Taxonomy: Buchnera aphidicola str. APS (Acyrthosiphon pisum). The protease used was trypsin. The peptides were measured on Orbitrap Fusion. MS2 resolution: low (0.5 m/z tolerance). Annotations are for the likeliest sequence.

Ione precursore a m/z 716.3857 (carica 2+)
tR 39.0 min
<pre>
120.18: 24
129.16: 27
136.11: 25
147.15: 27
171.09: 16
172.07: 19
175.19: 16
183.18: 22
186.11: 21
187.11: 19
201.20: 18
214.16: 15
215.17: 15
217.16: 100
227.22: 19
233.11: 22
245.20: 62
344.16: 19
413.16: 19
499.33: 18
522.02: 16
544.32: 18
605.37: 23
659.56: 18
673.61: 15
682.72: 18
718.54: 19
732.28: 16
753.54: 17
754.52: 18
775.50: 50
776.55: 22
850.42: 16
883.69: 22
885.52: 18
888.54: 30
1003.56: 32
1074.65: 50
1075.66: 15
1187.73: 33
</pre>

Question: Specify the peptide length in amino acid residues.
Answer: 13 residues in total.

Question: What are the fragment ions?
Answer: 175.19 (y1), 217.16 (a2), 227.22 (b2-H2O), 245.20 (b2), 544.32 (b5), 605.37 (y5), 718.54 (y6), 775.50 (y7), 776.55 (y7 isotope), 888.54 (y8), 1003.56 (y9), 1074.65 (y10), 1075.66 (y10 isotope), 1187.73 (y11)

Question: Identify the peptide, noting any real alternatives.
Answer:
  MLLADIGINTTNR | firm, 99%

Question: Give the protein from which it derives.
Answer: Signal recognition particle receptor FtsY (ftsY, P57137), residues 119 to 131.

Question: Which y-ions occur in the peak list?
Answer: y1, y5, y6, y7, y8, y9, y10 and y11.

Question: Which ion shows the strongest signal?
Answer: The peak at m/z 217.16 is the ion a2, which here means the first 2 residues (ML), charge 1+, minus CO.